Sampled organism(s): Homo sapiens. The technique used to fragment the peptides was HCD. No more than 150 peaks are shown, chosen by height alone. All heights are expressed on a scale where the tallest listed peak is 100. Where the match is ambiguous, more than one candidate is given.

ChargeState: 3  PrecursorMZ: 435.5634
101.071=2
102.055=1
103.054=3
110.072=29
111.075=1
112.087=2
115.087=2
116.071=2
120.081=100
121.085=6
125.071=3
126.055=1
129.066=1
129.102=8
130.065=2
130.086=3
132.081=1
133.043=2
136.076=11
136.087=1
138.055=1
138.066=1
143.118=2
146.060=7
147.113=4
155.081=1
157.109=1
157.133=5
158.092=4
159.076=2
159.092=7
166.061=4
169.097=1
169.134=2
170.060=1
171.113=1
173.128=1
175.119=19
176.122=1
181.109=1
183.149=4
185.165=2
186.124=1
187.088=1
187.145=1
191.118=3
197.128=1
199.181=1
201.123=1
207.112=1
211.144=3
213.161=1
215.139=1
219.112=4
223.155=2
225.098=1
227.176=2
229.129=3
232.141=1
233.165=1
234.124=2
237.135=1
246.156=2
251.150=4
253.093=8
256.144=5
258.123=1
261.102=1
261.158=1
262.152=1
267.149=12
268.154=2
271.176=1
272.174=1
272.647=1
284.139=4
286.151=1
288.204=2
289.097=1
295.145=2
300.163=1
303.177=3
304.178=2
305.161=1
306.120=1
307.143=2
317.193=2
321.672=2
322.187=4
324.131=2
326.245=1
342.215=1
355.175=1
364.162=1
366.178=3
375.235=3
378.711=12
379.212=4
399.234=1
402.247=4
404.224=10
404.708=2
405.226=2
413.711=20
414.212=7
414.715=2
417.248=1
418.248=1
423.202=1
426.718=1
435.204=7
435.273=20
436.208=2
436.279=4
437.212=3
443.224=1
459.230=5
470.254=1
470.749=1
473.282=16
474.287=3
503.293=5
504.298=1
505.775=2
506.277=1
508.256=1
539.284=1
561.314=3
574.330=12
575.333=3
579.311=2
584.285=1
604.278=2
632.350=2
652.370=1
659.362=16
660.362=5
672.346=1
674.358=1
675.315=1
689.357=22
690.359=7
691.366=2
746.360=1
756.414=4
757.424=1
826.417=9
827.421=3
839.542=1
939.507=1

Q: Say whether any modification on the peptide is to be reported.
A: No, there is none to report.

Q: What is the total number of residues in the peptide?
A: 12 residues.

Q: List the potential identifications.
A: FFAIHDAVSAAR
How sure: 99%

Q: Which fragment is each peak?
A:
immonium H: 110.072
immonium H iso1: 111.075
immonium R-NH3: 112.087
immonium F: 120.081
immonium F iso1: 121.085
internal AV-CO: 143.118
y1-H2O: 157.109
y1-NH3: 158.092
internal SA: 159.076
internal AV: 171.113
y1: 175.119
y1 iso1: 176.122
internal FA-CO: 191.118
internal FA: 219.112
internal IH-CO: 223.155
internal HD-CO: 225.098
y2-NH3: 229.129
y2: 246.156
internal IH: 251.150
internal HD: 253.093
a2: 267.149
a2 iso1: 268.154
b2: 295.145
y3-NH3: 300.163
y3: 317.193
internal AIH: 322.187
internal HDA: 324.131
b3: 366.178
y4: 404.224
y8-H2O 2+: 404.708
y4 iso1: 405.226
y8 2+: 413.711
y8 2+ iso1: 414.212
y8 2+ iso2: 414.715
internal HDAV: 423.202
internal AIHD: 437.212
y9 2+: 470.254
y5: 503.293
y5 iso1: 504.298
y10 2+: 505.775
y10 2+ iso1: 506.277
y6: 574.330
y6 iso1: 575.333
y11 2+: 579.311
y7: 689.357
y7 iso1: 690.359
y7 iso2: 691.366
y8: 826.417
y8 iso1: 827.421
y9: 939.507

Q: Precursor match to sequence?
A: m/z (calc) = 435.5630; error = +0.8 ppm.